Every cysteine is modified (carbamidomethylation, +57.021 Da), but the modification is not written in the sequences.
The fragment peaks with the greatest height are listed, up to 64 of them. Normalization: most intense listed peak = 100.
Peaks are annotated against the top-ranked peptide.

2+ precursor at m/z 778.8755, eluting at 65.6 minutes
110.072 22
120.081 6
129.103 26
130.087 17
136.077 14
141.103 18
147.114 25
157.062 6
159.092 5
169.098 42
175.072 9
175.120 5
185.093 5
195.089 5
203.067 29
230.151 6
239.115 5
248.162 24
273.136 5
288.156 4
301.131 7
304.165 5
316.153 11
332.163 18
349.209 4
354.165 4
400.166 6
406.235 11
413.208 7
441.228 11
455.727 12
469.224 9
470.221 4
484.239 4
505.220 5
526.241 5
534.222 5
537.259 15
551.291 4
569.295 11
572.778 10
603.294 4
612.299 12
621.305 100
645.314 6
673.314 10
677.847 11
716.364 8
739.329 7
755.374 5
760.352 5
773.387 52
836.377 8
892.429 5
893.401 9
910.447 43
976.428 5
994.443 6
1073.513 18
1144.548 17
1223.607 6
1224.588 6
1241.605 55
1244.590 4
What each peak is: 110.072 [imm H]; 120.081 [imm F]; 129.103 [y1-18]; 130.087 [y1-17]; 136.077 [imm Y]; 141.103 [PA-28 internal]; 147.114 [y1]; 169.098 [PA internal]; 175.072 [a2]; 195.089 [HG internal]; 203.067 [b2]; 230.151 [y2-18]; 248.162 [y2]; 273.136 [YH-28 internal]; 288.156 [a3]; 301.131 [YH internal]; 316.153 [b3]; 332.163 [PAY internal]; 349.209 [y3]; 406.235 [y4]; 413.208 [b4]; 455.727 [y8^2]; 469.224 [PAYH internal]; 484.239 [b5]; 505.220 [YHGF internal]; 526.241 [PAYHG internal]; 537.259 [y9^2]; 551.291 [y5-18]; 569.295 [y5]; 572.778 [y10^2]; 612.299 [y11-18^2]; 621.305 [y11^2]; 673.314 [PAYHGF internal]; 677.847 [y12^2]; 716.364 [y6]; 755.374 [y7-18]; 773.387 [y7]; 892.429 [y8-18]; 910.447 [y8]; 1073.513 [y9]; 1144.548 [y10]; 1241.605 [y11]
Call: SDIPAYHGFYGTTK, 0.99
PTMs: none
Mass error: +3.7 ppm
Matched intensity: 85%
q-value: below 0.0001
Species: Candida albicans

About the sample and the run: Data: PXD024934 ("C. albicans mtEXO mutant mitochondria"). The sample derives from Candida albicans. The sample: material: isolated mitochondria; extract: FASP trypsin digest. Enzyme: trypsin. MS2 spectra: HCD, acquired on LTQ Orbitrap Elite.